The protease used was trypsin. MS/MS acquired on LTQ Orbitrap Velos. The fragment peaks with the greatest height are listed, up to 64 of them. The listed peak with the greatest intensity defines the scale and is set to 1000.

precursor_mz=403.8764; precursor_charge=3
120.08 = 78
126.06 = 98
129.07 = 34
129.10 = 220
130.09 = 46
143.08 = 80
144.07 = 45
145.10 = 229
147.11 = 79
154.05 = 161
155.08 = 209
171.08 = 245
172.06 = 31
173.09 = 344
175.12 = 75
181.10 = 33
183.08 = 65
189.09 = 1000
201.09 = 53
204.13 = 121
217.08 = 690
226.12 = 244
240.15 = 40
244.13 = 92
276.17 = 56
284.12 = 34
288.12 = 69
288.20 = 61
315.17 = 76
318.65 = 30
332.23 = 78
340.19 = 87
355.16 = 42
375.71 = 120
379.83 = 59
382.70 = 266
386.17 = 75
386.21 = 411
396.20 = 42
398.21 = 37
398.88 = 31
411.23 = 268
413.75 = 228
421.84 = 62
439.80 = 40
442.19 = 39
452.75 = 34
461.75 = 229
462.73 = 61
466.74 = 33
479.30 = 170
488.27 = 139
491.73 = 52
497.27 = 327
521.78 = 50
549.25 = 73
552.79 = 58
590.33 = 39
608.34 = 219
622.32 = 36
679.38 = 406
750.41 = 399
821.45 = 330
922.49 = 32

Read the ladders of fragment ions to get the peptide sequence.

The precursor ion at m/z 403.8764 carries charge 3+, so its neutral mass is 1208.607 Da.

Stepping through the y ions from the C-terminus, beginning from water plus a proton (19.018):
y1 147.11: +128.09 = K
y2 204.13: +57.02 = G
y3 332.23: +128.10 = K
y4 479.30: +147.07 = F
y5 608.34: +129.04 = E
y6 679.38: +71.04 = A
y7 750.41: +71.03 = A
y8 821.45: +71.04 = A
y9 922.49: +101.04 = T
Mass difference, last y ion to MH+: 287.12 = a gap that could be M + R, or T + W

b-ion ladder, read starting at the N-terminus, from a single proton (1.007):
b2 217.08: +216.07 = a gap that could be D + T, or E + S
b3 288.12: +71.04 = A

Reading, N- to C-terminus: (216.07 Da)ATAAAEFKGK (unresolved stretches are given as masses).

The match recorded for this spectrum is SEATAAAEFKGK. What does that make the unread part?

216.07: SE, 216.075 by calculation
Total: 1208.604 Da calculated, 1208.607 Da from the precursor.

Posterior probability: 0.99
Annotated peaks: y1 = 147.11, y2 = 204.13, y3 = 332.23, y4 = 479.30, y4(2+) = 240.15, y5 = 608.34, y6 = 679.38, y6(2+) = 340.19, y7 = 750.41, y7(2+) = 375.71, y8 = 821.45, y8(2+) = 411.23, y9 = 922.49, y9(2+) = 461.75, y10(2+) = 497.27, b2 = 217.08, b3 = 288.12, y1-H2O = 129.10, y1-NH3 = 130.09, y5-H2O = 590.33, y9-H2O(2+) = 452.75, y10-H2O(2+) = 488.27, y11-H2O(2+) = 552.79, b5-H2O = 442.19, a2 = 189.09, internal-AA = 143.08, internal-AT-CO = 145.10, internal-AT-H2O = 155.08, internal-AT = 173.09, internal-EA-H2O = 183.08, internal-EA = 201.09, internal-ATA-H2O = 226.12, internal-ATA = 244.13, internal-FK = 276.17, internal-ATAA = 315.17, immonium F = 120.08